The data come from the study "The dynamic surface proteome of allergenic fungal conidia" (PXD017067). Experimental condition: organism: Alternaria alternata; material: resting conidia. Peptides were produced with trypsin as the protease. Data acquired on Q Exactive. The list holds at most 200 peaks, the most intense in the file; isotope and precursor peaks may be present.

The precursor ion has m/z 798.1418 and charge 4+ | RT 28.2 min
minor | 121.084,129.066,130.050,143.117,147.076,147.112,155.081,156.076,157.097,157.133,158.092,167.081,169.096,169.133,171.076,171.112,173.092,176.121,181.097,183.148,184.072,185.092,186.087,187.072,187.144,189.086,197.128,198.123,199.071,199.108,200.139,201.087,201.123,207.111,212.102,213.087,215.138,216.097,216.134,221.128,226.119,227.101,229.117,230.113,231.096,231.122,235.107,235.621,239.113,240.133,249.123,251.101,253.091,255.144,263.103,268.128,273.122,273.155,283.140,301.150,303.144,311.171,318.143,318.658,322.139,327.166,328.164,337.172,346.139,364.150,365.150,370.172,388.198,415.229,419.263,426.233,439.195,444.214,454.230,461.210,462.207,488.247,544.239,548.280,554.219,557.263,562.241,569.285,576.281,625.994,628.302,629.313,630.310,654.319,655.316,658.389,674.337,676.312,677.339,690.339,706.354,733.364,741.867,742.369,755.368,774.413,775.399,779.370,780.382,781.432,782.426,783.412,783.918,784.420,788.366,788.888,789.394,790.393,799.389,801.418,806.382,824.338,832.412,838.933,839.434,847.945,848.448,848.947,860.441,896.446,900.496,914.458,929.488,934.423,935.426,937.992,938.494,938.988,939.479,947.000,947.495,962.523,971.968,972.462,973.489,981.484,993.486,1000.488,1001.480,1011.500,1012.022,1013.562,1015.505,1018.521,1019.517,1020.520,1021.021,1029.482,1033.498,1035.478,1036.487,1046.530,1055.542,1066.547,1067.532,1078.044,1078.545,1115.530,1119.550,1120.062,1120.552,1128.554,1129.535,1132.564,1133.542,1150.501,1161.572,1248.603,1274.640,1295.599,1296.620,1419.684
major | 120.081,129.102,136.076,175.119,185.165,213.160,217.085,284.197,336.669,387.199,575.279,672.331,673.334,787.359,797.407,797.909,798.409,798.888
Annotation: 120.08 -> imm. F; 121.08 -> imm. F M+1; 136.08 -> imm. Y; 155.08 -> int. TA-H2O; 157.10 -> int. PS-CO; 158.09 -> y1-NH3; 167.08 -> int. PS-H2O; 171.08 -> int. ST-H2O; 171.11 -> int. PT-CO; 173.09 -> int. TA; 175.12 -> y1; 176.12 -> y1 M+1; 181.10 -> int. PT-H2O; 185.09 -> int. PS; 185.17 -> a2; 187.14 -> int. TL-CO; 189.09 -> int. ST; 197.13 -> int. TL-H2O; 198.12 -> int. SK-H2O; 199.11 -> int. PT; 201.09 -> int. AE; 207.11 -> int. AY-CO; 213.09 -> int. DP; 213.16 -> b2; 215.14 -> int. TL; 216.13 -> int. SK; 221.13 -> int. TF-CO; 227.10 -> int. EP; 235.11 -> int. AY; 235.62 -> y4-H2O++; 239.11 -> int. HT; 249.12 -> int. TF; 251.10 -> int. YS; 253.09 -> int. DH; 263.10 -> int. FD; 273.12 -> y2-NH3; 284.20 -> b3; 322.14 -> int. AYS; 336.67 -> y6++; 337.17 -> y6++ M+1; 346.14 -> int. TFD-H2O; 364.15 -> int. TFD; 365.15 -> int. TFD M+1; 370.17 -> y3-NH3; 387.20 -> y3; 388.20 -> y3 M+1; 439.20 -> int. HTAE; 488.25 -> y4; 557.26 -> y5-H2O; 575.28 -> y5; 576.28 -> y5 M+1; 654.32 -> y6-H2O; 672.33 -> y6; 673.33 -> y6 M+1; 674.34 -> y6 M+2; 774.41 -> b14-H2O++; 781.43 -> b7-H2O; 782.43 -> b7-NH3; 787.36 -> y7; 788.37 -> y7 M+1; 847.95 -> b15++; 848.45 -> b15++ M+1; 848.95 -> b15++ M+2; 900.50 -> b8; 934.42 -> y8; 935.43 -> y8 M+1; 937.99 -> b17-H2O++; 938.49 -> b17-H2O++ M+1; 938.99 -> b17-H2O++ M+2; 947.00 -> b17++; 947.50 -> b17++ M+1; 1012.02 -> b18-NH3++; 1035.48 -> y9; 1036.49 -> y9 M+1; 1078.04 -> b19++; 1078.55 -> b19++ M+1; 1150.50 -> y10
Best candidate: VLAYSKHTLKDHTAEPTFDTFDPSTPDR
Confidence in the match: confident
Next best: -
Calculated monoisotopic mass: 3188.5415 Da
Explained intensity: 57%
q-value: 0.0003
Measured neutral mass: 3188.538 Da
Order not shown by the fragments: V1-L2, Y4-T8, L9-E15, P16-T17, P26-D27